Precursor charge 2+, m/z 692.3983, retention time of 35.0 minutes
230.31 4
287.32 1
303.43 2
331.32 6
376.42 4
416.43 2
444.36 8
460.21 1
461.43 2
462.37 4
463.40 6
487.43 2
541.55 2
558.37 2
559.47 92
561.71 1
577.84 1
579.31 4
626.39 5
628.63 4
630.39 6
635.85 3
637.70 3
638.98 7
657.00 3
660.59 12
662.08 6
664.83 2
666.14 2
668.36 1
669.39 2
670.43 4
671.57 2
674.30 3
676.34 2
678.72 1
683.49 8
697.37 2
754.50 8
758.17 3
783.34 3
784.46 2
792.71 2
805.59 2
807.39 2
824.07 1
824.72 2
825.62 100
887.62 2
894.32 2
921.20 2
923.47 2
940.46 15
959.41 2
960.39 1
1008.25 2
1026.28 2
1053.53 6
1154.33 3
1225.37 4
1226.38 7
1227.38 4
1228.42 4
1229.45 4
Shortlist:
* [TMT6plex]-TLN[Deamidated]AGAYSK[TMT6plex]: near certain
Modified residues: a TMT 6/10/11-plex tag on the N-terminus, deamidation on N3 and a TMT 6/10/11-plex tag on K9
Precursor error: +0.7 ppm
Bond coverage: 7 of 8
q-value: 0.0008
Residues the ladder does not order: G5-A6
Peak labels:
* 376.42 = y1 +K[TMT6plex]
* 463.40 = y2 +S
* 626.39 = y3 +Y
* 754.50 = y5 +GA
* 825.62 = y6 +A
* 940.46 = y7 +N[Deamidated]
* 331.32 = b1 +[TMT6plex]-T
* 444.36 = b2 +L
* 559.47 = b3 +N[Deamidated]
* 630.39 = b4 +A
* 670.43 = b5-NH3
* 416.43 = a2
* 683.49 = prec-H2O++

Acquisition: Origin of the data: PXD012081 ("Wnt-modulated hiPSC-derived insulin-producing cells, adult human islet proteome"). The specimen is from Homo sapiens. The sample: run type: fraction series; material: hiPSC-derived pancreatic endocrine cells and adult pancreatic islets (mixed in TMT pool); extract: basic pH reversed-phase peptide fraction. enzyme=trypsin. For these measurements the instrument was Orbitrap Fusion and fragmentation was done by CID. Fragment masses are of low resolution, good to about 0.5 m/z.